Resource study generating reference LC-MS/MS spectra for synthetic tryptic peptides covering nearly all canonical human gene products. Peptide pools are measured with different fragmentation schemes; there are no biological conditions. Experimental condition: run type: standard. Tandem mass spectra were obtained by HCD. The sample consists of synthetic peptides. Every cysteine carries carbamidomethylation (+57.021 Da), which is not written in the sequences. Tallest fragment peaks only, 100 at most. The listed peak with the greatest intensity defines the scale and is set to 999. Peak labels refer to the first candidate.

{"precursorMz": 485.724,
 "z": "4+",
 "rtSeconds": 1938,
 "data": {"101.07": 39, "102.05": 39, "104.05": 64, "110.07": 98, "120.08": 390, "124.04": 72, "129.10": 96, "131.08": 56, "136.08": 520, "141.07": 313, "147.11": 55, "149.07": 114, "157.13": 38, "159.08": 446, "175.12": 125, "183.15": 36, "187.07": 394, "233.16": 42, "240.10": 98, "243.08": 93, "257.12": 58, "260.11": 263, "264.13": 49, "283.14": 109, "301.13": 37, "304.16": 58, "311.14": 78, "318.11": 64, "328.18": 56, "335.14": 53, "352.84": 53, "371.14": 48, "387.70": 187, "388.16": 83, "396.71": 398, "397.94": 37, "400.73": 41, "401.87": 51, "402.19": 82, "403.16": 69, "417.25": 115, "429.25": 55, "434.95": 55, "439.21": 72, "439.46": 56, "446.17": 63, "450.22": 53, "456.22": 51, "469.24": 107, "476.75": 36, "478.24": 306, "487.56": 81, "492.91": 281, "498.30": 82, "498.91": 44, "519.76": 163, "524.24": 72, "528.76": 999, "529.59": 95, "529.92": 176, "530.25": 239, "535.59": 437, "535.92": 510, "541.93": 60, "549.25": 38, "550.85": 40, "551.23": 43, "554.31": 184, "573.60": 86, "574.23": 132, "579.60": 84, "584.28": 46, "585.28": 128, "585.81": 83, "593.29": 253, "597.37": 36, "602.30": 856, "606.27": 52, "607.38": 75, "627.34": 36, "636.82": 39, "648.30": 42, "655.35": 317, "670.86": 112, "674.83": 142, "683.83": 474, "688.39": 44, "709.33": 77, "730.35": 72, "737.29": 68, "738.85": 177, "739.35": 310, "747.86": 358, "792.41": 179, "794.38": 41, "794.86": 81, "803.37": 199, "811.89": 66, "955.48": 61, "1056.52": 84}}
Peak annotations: 175.12 y1 +R; 304.16 y2 +E; 417.25 y3 +I; 554.31 y4 +H; 655.35 y5 +T; 328.18 y5^2+; 792.41 y6 +H; 396.71 y6^2+; 955.48 y7 +Y; 478.24 y7^2+; 1056.52 y8 +T; 528.76 y8^2+; 352.84 y8^3+; 602.30 y9^2+ +F; 401.87 y9^3+; 683.83 y10^2+ +Y; 456.22 y10^3+; 747.86 y11^2+ +Q; 498.91 y11^3+; 811.89 y12^2+ +Q; 585.28 y13^3+ +M; 439.21 y13^4+; 187.07 b2 +GE; 318.11 b3 +M; 446.17 b4 +Q; 574.23 b5 +Q; 737.29 b6 +Y; 387.70 y6-H2O^2+; 469.24 y7-H2O^2+; 519.76 y8-H2O^2+; 593.29 y9-H2O^2+; 674.83 y10-H2O^2+; 738.85 y11-H2O^2+; 739.35 y11-NH3^2+; 803.37 y12-NH3^2+; 159.08 a2; 257.12 int(QQ); 260.11 int(MQ); 283.14 int(YF-CO); 301.13 int(YH); 311.14 int(YF); 388.16 int(MQQ); 101.07 imm Q; 102.05 imm E; 104.05 imm M; 110.07 imm H; 120.08 imm F; 136.08 imm Y; 439.46 y13^4+ iso1
Candidates: {"GEMQQYFTYHTHIER": "99%"}
Mods: none
Elemental formula: C86H122N24O26S
Explained intensity: 67%
Cleavages seen: 13 of 14
Observed mass: 1938.867 Da
Residues whose order the peaks leave open: G1-E2